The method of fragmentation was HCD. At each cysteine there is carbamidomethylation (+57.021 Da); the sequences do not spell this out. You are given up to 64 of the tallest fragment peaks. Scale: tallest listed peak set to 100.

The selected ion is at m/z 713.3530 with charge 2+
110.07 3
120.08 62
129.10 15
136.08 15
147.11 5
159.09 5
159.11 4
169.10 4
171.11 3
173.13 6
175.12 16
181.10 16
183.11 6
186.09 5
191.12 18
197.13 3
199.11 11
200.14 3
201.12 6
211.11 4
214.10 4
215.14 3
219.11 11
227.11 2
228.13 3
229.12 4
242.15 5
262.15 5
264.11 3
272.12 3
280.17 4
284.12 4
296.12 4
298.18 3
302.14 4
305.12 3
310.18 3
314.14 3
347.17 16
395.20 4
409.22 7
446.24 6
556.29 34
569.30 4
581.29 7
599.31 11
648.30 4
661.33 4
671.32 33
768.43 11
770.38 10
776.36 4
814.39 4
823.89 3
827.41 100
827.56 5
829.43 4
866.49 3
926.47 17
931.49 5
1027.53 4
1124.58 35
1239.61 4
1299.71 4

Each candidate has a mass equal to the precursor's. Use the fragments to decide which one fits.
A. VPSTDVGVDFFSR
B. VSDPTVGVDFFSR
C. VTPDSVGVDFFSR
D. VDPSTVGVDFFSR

B

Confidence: 0.99
Ions assigned: 175.12: y1, 262.15: y2, 409.22: y3, 556.29: y4, 671.32: y5, 770.38: y6, 827.41: y7, 926.47: y8, 1027.53: y9, 1124.58: y10, 1239.61: y11, 302.14: b3, 599.31: b6, 169.10: b2-H2O, 284.12: b3-H2O, 581.29: b6-H2O, 159.11: a2, 171.11: internal PT-CO, 173.13: internal TV-CO, 181.10: internal PT-H2O, 183.11: internal TV-H2O, 199.11: internal PT, 201.12: internal TV, 272.12: internal GVD, 280.17: internal PTV-H2O, 296.12: internal DPT-H2O, 298.18: internal PTV, 314.14: internal DPT, 569.30: internal PTVGVD, 120.08: immonium F